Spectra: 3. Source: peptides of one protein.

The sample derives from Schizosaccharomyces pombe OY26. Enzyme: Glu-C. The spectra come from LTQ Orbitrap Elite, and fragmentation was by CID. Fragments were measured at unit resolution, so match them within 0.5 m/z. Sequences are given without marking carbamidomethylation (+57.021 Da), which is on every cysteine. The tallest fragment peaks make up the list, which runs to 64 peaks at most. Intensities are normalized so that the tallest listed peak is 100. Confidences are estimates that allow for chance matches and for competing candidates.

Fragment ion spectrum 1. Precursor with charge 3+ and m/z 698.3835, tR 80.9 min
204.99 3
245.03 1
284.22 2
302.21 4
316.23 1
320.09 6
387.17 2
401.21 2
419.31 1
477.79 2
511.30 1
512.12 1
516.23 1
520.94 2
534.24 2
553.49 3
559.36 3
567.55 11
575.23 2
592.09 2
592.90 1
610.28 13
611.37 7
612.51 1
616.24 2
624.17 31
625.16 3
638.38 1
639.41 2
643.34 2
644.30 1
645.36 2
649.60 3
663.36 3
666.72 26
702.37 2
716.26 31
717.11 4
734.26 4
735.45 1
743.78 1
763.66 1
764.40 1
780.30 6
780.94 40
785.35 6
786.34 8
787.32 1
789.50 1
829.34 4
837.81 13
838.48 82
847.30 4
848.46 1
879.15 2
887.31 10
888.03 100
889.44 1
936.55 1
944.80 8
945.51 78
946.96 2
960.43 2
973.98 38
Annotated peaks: 204.99 (y2); 302.21 (y3-H2O); 320.09 (y3); 567.55 (b10^2+); 624.17 (b11^2+); 663.36 (y6); 716.26 (b13^2+); 734.26 (y7); 735.45 (y7 isotope); 780.94 (b14^2+); 838.48 (b15^2+); 847.30 (y8); 848.46 (y8 isotope); 887.31 (b16^2+); 945.51 (b17^2+); 973.98 (b18^2+)
Best candidate: LAAQQRRPLVIIAEDVDGE
Match confidence: near certain, 99%

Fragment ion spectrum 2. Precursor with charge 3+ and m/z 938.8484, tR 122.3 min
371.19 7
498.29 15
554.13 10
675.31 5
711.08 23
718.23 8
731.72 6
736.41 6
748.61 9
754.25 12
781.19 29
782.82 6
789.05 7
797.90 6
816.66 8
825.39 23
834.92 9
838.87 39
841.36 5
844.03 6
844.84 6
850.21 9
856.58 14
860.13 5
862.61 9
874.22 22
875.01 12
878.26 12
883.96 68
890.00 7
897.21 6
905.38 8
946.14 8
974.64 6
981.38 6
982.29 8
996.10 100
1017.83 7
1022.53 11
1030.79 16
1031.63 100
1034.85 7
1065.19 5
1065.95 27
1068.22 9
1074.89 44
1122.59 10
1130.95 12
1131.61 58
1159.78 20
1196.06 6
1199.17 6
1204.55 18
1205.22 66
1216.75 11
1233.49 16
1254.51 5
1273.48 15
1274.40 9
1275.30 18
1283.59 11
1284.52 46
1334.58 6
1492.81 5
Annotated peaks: 498.29 (b5); 554.13 (y5); 731.72 (b14^2+); 736.41 (y7-H2O); 754.25 (y7); 781.19 (b15^2+); 825.39 (y8); 838.87 (b16^2+); 874.22 (b17^2+); 890.00 (b27^3+); 946.14 (b19^2+); 981.38 (y10); 1034.85 (b10); 1074.89 (b22^2+); 1131.61 (b23^2+); 1204.55 (b24^2+); 1216.75 (y24^2+); 1233.49 (b25^2+); 1254.51 (y13); 1273.48 (y25^2+); 1283.59 (b26^2+); 1334.58 (b27^2+)
Best candidate: IGVLDPLKVVRTGLVDASGVASLM(+15.99)GTTE
Match confidence: near certain, 99%

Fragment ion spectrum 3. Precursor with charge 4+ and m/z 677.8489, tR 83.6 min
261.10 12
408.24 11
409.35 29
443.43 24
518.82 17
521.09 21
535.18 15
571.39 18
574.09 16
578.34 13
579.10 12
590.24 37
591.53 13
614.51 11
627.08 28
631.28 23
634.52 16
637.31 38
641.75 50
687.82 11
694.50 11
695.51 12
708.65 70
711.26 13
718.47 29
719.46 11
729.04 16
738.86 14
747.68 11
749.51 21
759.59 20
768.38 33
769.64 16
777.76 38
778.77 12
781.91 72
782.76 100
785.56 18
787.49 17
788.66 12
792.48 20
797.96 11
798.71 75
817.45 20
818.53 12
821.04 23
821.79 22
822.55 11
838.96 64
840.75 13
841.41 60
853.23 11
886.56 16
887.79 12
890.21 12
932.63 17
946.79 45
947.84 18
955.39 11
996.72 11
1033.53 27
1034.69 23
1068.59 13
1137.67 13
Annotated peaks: 409.35 (y7^2+); 518.82 (y13^3+); 578.34 (b10^2+); 590.24 (y5); 627.08 (b11^2+); 708.65 (b12^2+); 718.47 (y6); 719.46 (y6 isotope); 729.04 (y12^2+); 777.76 (y13^2+); 781.91 (b13^2+); 792.48 (b7); 817.45 (y7); 818.53 (y7 isotope); 821.04 (y14^2+); 932.63 (y8); 946.79 (b16^2+); 955.39 (b8); 1033.53 (y9); 1068.59 (b9)
Best candidate: GMKFDRGYISPYFITDVKSQKVE
Match confidence: near certain, 99%

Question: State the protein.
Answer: Heat shock protein 60, mitochondrial (hsp60, Q09864).

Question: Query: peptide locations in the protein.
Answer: GMKFDRGYISPYFITDVKSQKVE (223-245), LAAQQRRPLVIIAEDVDGE (270-288), IGVLDPLKVVRTGLVDASGVASLMGTTE (526-553).

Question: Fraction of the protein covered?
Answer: The peptides cover 70 of the 582 residues, i.e. 12%.